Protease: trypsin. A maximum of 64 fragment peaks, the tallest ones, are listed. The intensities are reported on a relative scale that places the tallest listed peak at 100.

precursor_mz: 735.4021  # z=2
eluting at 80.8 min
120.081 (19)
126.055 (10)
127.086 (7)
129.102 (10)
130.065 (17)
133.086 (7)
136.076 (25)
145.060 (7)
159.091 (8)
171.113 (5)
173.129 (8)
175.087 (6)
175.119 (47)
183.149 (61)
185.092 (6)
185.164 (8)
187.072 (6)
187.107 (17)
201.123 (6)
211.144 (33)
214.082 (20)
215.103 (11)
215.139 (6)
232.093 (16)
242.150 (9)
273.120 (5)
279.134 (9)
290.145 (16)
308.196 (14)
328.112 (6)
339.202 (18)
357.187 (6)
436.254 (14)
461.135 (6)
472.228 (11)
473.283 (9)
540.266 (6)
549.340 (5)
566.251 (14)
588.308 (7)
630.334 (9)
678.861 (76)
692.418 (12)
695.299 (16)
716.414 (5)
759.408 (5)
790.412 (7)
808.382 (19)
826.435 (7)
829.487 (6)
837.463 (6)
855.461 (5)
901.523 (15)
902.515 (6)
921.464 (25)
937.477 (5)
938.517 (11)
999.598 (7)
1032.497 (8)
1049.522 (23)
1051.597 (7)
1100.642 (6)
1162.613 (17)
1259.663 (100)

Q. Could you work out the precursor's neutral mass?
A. Applying (m/z − 1.00728) × 2 yields 1468.790 Da.

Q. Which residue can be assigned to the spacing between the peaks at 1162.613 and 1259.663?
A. The difference is 97.050, which corresponds to proline (P), residue mass 97.053.

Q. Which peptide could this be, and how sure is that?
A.
1. LPPLQLLEFEDR [very high, 99%]

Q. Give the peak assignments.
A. 120.08 immonium F; 175.12 y(1); 183.15 a(2); 211.14 b(2); 242.15 internal LQ; 273.12 y(2)-NH3; 290.15 y(2); 308.20 b(3); 339.20 internal PLQ; 436.25 internal PPLQ; 549.34 b(5); 566.25 y(4); 630.33 y(10)^2; 678.86 y(11)^2; 695.30 y(5); 808.38 y(6); 921.46 y(7); 1032.50 y(8)-NH3; 1049.52 y(8); 1162.61 y(9); 1259.66 y(10)

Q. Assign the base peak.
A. At m/z 1259.663 the ion is y(10), which denotes the last 10 residues (PLQLLEFEDR), charge 1+.